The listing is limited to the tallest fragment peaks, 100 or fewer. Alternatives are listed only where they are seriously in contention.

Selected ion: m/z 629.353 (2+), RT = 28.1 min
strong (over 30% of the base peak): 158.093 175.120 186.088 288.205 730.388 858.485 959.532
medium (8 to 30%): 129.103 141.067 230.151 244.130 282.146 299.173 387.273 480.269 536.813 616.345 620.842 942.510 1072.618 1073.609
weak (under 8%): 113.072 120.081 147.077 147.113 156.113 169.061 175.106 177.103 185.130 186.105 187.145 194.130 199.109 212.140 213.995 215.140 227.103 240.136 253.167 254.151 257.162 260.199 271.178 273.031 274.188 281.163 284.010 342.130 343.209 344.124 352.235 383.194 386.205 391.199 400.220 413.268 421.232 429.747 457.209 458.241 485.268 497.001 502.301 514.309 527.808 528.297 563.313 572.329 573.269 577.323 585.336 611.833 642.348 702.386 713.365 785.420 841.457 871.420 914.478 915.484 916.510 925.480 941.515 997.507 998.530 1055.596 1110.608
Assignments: 959.532 y8+; 730.388 y6+; 186.088 b2+; 158.093 a2+; 858.485 y7+; 175.120 y1+; 299.173 b3+; 387.273 y3+; 1072.618 y9+; 616.345 y5+; 480.269 y8++; 620.842 precursor-NH3++; 536.813 y9++; 230.151 internal TK; 942.510 y8-NH3+; 713.365 y6-NH3+; 429.747 y7++; 281.163 b3-H2O+; 271.178 a3+; 502.301 y4+; 215.140 internal IT; 400.220 b4+; 274.188 y2+; 941.515 y8-H2O+; 212.140 internal TK-H2O; 841.457 y7-NH3+; 572.329 y10++; 344.124 internal NND; 527.808 y9-H2O++; 257.162 y2-NH3+; 421.232 y7-NH3++; 1055.596 y9-NH3+; 528.297 y9-NH3++; 458.241 internal TKNN; 185.130 internal AI; 457.209 internal NNDL; 187.145 internal IT-CO
First choice: (carb)-AAITKNNDLVR, probability 99%
PTMs: carbamylation on the N-terminus; Molecular formula: C52H92N18O18; Share of listed intensity explained: 68%; Cleavages seen: 10 of 10; Protein: Tropomodulin-2 (TMOD2, Q9NZR1); Location: 332-342; Species: Homo sapiens; Precursor neutral mass: 1256.691 Da; Order not fixed by the main ion series: none

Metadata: The sample originates from Homo sapiens. Fragmented by HCD.